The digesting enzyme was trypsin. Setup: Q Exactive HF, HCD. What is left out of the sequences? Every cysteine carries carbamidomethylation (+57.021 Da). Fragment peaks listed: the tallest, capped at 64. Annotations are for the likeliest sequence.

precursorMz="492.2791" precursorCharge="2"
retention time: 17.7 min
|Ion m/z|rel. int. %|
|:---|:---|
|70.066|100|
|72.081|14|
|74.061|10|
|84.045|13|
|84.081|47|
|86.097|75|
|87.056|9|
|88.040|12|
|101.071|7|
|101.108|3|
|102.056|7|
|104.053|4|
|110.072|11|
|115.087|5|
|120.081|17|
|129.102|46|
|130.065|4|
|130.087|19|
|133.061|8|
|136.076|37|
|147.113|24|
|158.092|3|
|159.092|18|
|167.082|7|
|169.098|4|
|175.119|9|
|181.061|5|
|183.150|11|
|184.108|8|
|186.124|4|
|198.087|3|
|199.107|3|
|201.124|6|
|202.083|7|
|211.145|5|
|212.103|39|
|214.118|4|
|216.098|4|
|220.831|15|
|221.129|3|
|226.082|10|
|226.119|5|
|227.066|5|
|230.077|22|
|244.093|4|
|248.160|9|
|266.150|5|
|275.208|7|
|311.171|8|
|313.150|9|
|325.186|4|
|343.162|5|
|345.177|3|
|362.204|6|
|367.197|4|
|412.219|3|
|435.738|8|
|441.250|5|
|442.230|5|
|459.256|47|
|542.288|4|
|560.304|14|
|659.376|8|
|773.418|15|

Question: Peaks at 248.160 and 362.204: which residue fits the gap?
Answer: Gap 114.044: asparagine (N), residue mass 114.043.

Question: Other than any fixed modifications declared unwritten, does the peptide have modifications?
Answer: No.

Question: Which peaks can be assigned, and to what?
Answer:
70.066,immonium P
86.097,immonium L/I
84.081,immonium K-NH3
459.256,y4
129.102,y1-H2O
212.103,PN internal
147.113,y1
130.087,y1-NH3
773.418,y7
560.304,y5
72.081,immonium V
183.150,a2
74.061,immonium T
248.160,y2
87.056,immonium N
313.150,TPN internal
659.376,y6
311.171,PNV internal
435.738,y8++
184.108,PN-CO internal
362.204,y3
201.124,VT internal
211.145,b2
441.250,y4-H2O
442.230,y4-NH3
186.124,NV-CO internal
214.118,NV internal
542.288,y5-H2O
216.098,NT internal
325.186,b3
101.108,immonium K
221.129,y4-H2O++
199.107,TP internal
412.219,PNVT internal
345.177,y3-NH3
198.087,NT-H2O internal

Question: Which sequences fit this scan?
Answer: LPNVTPNTK
Match confidence: high

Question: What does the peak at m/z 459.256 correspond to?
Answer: It is y4 at m/z 459.256: the last 4 residues (PNTK), charge 1+.